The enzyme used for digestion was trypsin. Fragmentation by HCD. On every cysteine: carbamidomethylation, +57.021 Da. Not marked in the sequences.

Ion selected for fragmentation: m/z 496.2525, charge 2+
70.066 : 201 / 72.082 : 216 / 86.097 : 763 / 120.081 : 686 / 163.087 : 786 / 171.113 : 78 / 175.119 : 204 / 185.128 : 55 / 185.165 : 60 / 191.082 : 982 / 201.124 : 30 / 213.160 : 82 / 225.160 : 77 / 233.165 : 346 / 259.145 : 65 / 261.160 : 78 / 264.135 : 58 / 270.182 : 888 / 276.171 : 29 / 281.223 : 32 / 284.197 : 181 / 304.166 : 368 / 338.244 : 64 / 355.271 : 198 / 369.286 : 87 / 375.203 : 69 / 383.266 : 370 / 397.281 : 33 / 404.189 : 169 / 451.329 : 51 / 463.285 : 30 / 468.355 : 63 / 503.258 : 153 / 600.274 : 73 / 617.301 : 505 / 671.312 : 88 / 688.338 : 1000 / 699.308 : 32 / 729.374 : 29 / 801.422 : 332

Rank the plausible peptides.
[Carbamyl]-FLANVNDR
Confidence in the match: 99%

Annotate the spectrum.
175.119 y1
404.189 y3
503.258 y4
617.301 y5
688.338 y6
801.422 y7
191.082 b1
304.166 b2
375.203 b3
600.274 y5-NH3
671.312 y6-NH3
163.087 a1
276.171 a2
185.128 LA internal
72.082 imm V
86.097 imm L/I
120.081 imm F

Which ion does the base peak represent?
The peak at m/z 688.338 is assigned to y6, which represents the last 6 residues (ANVNDR), charge 1+.

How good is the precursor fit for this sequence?
m/z calculated: 496.2514. Resulting error: +2.2 ppm.

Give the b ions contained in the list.
b1, b2 and b3.